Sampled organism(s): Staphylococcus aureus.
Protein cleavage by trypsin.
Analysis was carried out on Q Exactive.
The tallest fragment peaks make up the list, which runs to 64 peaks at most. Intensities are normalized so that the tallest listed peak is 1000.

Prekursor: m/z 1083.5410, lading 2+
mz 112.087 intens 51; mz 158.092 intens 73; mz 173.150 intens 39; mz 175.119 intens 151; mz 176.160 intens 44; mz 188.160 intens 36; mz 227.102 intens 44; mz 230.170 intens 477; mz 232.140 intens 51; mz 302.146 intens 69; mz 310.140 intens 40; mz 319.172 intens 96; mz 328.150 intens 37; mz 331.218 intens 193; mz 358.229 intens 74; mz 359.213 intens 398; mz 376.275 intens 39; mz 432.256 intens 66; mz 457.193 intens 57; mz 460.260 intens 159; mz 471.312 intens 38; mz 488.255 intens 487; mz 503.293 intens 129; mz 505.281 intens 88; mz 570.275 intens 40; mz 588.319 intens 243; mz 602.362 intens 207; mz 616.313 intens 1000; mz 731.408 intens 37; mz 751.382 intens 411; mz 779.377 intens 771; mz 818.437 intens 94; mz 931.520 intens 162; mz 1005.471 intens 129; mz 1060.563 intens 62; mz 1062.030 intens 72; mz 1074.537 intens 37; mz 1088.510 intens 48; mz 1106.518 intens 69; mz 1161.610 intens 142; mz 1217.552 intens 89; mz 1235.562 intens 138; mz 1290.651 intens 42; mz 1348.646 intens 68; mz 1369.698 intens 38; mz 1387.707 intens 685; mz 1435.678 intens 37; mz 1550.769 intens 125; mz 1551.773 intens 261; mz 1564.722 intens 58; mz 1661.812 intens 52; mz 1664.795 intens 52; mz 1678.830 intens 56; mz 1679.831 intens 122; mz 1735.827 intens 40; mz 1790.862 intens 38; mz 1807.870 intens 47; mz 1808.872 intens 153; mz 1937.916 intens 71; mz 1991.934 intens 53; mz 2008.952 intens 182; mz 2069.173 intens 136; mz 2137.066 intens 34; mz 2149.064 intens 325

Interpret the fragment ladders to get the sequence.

The precursor ion at m/z 1083.5410 carries charge 2+, so its neutral mass is 2165.067 Da.

y series | from C-terminus | start H2O + H+ (19.018):
y1 175.119: +156.101 = R
y2 232.140: +57.021 = G
y3 319.172: +87.032 = S
y4 432.256: +113.084 = L/I
y5 503.293: +71.037 = A
y6 602.362: +99.069 = V
y7 731.408: +129.046 = E
y8 818.437: +87.029 = S
y9 931.520: +113.083 = L/I
y10 1060.563: +129.043 = E
y11 1161.610: +101.047 = T
y12 1290.651: +129.041 = E
y13 1387.707: +97.056 = P
y14 1550.769: +163.062 = Y
y15 1678.830: +128.061 = Q
y16 1807.870: +129.040 = E
From the final y ion to the full peptide (MH+): 358.20 = E with the terminal +229.16

b series, N-terminal end first, starting from the mass of a proton (1.007):
b1 359.213: +358.206 = E with the terminal +229.16
b2 488.255: +129.042 = E
b3 616.313: +128.058 = Q
b4 779.377: +163.064 = Y
b6 1005.471: +226.094 = maybe E + P; order not shown
b7 1106.518: +101.047 = T
b8 1235.562: +129.044 = E
b9 1348.646: +113.084 = L/I
b10 1435.678: +87.032 = S
b11 1564.722: +129.044 = E

The peptide that matches is [+229.1629]-EEQYPETELSEVALSGR, with a calculated mass of 2165.069 Da. The ladders do not distinguish L from I.

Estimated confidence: almost certain, 99%
Fragment matches: 112.087 imm R-NH3; 158.092 y1-NH3; 175.119 y1; 227.102 internal PE; 230.170 whole tag; 232.140 y2; 302.146 y3-NH3; 310.140 internal PET-H2O; 319.172 y3; 328.150 internal PET; 331.218 a1; 359.213 b1; 432.256 y4; 457.193 internal PETE; 460.260 a2; 488.255 b2; 503.293 y5; 570.275 internal PETEL; 588.319 a3; 602.362 y6; 616.313 b3; 731.408 y7; 751.382 a4; 779.377 b4; 818.437 y8; 931.520 y9; 1005.471 b6; 1060.563 y10; 1074.537 precursor-H2O^2+; 1088.510 b7-H2O; 1106.518 b7; 1161.610 y11; 1217.552 b8-H2O; 1235.562 b8; 1290.651 y12; 1348.646 b9; 1369.698 y13-H2O; 1387.707 y13; 1435.678 b10; 1550.769 y14; 1564.722 b11; 1661.812 y15-NH3; 1678.830 y15; 1807.870 y16